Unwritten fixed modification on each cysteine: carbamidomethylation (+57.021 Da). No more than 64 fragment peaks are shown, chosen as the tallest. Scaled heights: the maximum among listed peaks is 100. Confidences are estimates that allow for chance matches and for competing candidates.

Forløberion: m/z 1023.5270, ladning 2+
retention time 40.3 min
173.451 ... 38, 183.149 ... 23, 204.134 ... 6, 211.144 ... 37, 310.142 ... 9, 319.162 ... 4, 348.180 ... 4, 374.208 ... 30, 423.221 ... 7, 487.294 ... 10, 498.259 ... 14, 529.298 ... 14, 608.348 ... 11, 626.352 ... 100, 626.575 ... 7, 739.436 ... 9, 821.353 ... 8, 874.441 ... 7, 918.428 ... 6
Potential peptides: {"(+26)-ALYLSDNDFEILPPDIGK": 0.40}
Neutral mass: 2045.039 Da
Assignments:
173.451 ... 38 (unassigned), 183.149 ... 23 (a2), 204.134 ... 6 (y2), 211.144 ... 37 (b2), 310.142 ... 9 (int. PPD), 319.162 ... 4 (unassigned), 348.180 ... 4 (unassigned), 374.208 ... 30 (b3), 423.221 ... 7 (int. LPPD), 487.294 ... 10 (b4), 498.259 ... 14 (unassigned), 529.298 ... 14 (y5), 608.348 ... 11 (y6-H2O), 626.352 ... 100 (y6), 626.575 ... 7 (unassigned), 739.436 ... 9 (y7), 821.353 ... 8 (unassigned), 874.441 ... 7 (unassigned), 918.428 ... 6 (b8)

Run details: The sample under study is from Mus musculus. The sample: material: cerebral cortex; treatment: naive (no nerve injury); fraction: 5. Proteins were digested with trypsin. Setup: Orbitrap Fusion, HCD.